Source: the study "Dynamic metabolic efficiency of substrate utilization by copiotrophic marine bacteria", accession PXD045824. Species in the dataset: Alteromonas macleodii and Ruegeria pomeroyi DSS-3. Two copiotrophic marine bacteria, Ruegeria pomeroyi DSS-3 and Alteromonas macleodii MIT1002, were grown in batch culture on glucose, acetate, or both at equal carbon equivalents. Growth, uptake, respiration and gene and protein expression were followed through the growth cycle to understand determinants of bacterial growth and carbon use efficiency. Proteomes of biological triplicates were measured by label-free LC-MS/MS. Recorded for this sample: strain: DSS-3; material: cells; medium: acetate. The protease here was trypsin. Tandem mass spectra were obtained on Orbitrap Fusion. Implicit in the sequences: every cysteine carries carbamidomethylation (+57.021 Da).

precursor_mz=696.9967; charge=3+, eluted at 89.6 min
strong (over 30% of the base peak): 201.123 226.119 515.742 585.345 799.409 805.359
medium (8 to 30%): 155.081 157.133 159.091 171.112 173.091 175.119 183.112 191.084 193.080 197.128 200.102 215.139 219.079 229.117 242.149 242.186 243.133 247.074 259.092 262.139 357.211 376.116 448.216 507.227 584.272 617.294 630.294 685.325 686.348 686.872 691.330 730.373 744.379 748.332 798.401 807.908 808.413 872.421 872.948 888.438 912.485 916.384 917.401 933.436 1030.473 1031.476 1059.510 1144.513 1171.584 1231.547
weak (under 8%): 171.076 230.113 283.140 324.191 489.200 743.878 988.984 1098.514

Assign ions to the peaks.
262.139  y2
448.216  y3
748.332  y6
805.359  y7
1030.473  y9
515.742  y9^2+
1144.513  y11
1231.547  y12
242.186  b2
357.211  b3
617.294  b5
730.373  b6
1059.510  b10
916.384  y8-NH3
507.227  y9-NH3^2+
283.140  internal GPQ
376.116  internal DME
489.200  internal DMEI
159.091  imm. W
1031.476  y9 isotope

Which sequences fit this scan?
IKDMEIQSGGPQGGGWWDK - 99%

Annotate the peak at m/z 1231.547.
The ion y12 accounts for m/z 1231.547: the last 12 residues (SGGPQGGGWWDK), charge 1+.

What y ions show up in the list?
y2, y3, y6, y7, y9, y11 and y12.

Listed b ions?
b2, b3, b5, b6 and b10.

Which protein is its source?
2,3,4,5-tetrahydropyridine-2,6-dicarboxylate N-succinyltransferase (dapD, Q5LN75, Ruegeria pomeroyi), residues 71 to 89.